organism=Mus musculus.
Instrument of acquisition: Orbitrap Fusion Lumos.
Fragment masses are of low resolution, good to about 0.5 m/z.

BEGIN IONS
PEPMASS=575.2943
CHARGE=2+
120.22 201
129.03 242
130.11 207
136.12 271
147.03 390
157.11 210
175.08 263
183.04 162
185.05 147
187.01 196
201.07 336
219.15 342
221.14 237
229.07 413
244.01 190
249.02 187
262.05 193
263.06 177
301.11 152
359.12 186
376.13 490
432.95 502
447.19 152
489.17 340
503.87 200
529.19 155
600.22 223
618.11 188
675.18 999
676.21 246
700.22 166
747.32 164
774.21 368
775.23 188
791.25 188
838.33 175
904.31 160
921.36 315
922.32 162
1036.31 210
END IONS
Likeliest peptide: IDFVGELNDK, 0.60; alternatively LDFVAGDK[+42.0106]DK, 0.25
Precursor neutral mass: 1148.574 Da
Annotated peaks (best match):
675.18 → y6
376.13 → y3 or b3
229.07 → b2
147.03 → y1
774.21 → y7
489.17 → y4
201.07 → a2
921.36 → y8
676.21 → y6 M+1
129.03 → y1-H2O
600.22 → y5-H2O
1036.31 → y9
262.05 → y2
244.01 → y2-H2O
775.23 → y7 M+1
618.11 → y5
359.12 → y3-NH3 or b3-NH3
922.32 → y8 M+1
904.31 → y8-NH3
447.19 → a4